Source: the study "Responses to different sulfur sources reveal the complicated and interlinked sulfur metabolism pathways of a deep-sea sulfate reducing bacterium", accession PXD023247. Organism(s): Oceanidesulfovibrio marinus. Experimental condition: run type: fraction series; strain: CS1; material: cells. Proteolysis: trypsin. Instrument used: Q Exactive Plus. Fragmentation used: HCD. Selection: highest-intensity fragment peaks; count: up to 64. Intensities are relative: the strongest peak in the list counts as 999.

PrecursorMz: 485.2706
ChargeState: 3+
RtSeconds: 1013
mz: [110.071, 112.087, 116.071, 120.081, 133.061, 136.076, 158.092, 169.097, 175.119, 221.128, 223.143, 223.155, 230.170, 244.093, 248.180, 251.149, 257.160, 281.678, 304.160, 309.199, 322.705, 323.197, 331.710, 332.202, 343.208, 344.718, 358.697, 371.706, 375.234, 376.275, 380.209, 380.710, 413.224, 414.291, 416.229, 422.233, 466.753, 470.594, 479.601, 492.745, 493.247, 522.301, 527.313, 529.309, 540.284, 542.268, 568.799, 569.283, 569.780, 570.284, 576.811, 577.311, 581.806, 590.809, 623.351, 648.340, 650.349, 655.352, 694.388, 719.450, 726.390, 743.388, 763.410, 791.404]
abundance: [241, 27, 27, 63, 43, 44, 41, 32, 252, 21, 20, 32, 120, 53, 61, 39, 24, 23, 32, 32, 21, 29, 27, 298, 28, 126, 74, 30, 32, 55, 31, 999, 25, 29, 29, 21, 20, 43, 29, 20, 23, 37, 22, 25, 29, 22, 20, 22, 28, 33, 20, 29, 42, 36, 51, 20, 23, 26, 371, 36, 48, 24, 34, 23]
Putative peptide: [+229.1629]-RGTTN[+0.9840]ATFTVR (confidence 0.98)
PTMs: a TMT 6/10/11-plex tag on the N-terminus and deamidation on N5
Elemental formula: C59[13C]4H105N18[15N]O20
Matched intensity: 55%
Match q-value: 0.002
Species: Oceanidesulfovibrio marinus
Order not fixed by the main ion series: R1-T3
Ions assigned:
  175.119 y1
  375.234 y3
  522.301 y4
  623.351 y5
  694.388 y6
  304.160 y8 3+
  323.197 b4 2+
  380.710 b5 2+
  416.229 b6 2+
  466.753 b7 2+
  540.284 b8 2+
  590.809 b9 2+
  158.092 y1-NH3
  257.160 y2-NH3
  791.404 y7-H2O
  527.313 b3-NH3
  743.388 b5-NH3
  371.706 b5-H2O 2+
  581.806 b9-H2O 2+
  112.087 Imm-R-NH3
  120.081 Imm-F
  230.170 intact tag